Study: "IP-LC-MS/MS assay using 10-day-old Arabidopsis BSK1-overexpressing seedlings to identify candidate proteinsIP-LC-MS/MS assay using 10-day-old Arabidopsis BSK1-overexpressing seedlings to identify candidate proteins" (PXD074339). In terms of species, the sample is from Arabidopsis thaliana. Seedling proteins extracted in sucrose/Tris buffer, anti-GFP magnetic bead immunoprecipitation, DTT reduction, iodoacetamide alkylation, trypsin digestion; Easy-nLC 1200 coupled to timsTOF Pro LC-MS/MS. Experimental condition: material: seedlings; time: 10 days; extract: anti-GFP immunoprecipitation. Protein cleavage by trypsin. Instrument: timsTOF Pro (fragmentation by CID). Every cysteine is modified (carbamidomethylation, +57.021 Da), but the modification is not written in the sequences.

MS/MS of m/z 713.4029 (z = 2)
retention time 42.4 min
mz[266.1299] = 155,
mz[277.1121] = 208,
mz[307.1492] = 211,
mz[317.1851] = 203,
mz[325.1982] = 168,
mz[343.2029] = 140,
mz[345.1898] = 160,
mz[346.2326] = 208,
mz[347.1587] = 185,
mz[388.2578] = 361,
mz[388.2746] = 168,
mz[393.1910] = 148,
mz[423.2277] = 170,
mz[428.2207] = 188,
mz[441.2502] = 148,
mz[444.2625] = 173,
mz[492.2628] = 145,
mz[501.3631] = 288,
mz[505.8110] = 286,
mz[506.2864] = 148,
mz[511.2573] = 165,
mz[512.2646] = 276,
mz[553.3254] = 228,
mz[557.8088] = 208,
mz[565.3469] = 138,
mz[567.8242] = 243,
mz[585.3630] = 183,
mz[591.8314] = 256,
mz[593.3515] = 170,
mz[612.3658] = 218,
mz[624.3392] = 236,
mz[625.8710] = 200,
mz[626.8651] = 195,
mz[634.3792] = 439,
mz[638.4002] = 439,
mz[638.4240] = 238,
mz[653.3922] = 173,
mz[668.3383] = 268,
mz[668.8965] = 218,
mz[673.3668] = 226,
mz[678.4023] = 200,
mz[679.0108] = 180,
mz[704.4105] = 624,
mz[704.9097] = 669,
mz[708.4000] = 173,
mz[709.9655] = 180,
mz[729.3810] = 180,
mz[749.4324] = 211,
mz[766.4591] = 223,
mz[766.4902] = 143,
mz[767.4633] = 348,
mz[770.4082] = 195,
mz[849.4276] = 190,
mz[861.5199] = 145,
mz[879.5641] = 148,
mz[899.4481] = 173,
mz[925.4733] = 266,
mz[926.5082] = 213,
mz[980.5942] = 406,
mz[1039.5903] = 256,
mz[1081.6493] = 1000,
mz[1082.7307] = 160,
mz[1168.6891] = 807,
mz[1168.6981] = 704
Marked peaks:
m/z 388.2578: y3
m/z 428.2207: b5-H2O
m/z 567.8242: b11-NH3++
m/z 625.8710: y11-NH3++
m/z 634.3792: y11++
m/z 638.4002: y5
m/z 668.8965: y12-H2O++
m/z 704.4105: precursor-H2O++
m/z 704.9097: precursor-NH3++
m/z 749.4324: y6-NH3
m/z 766.4591: y6
m/z 770.4082: b8-H2O
m/z 925.4733: b9
m/z 980.5942: y8
m/z 1081.6493: y9
m/z 1168.6891: y10
Sequences that fit:
- ASVSTTLQHILQK, 99%
Modifications: none
Monoisotopic mass: 1424.7987 Da
Mass error: -5.2 ppm
Neutral mass: 1424.791 Da
Residues the ladder does not order: A1-S2, T6-L7, L11-K13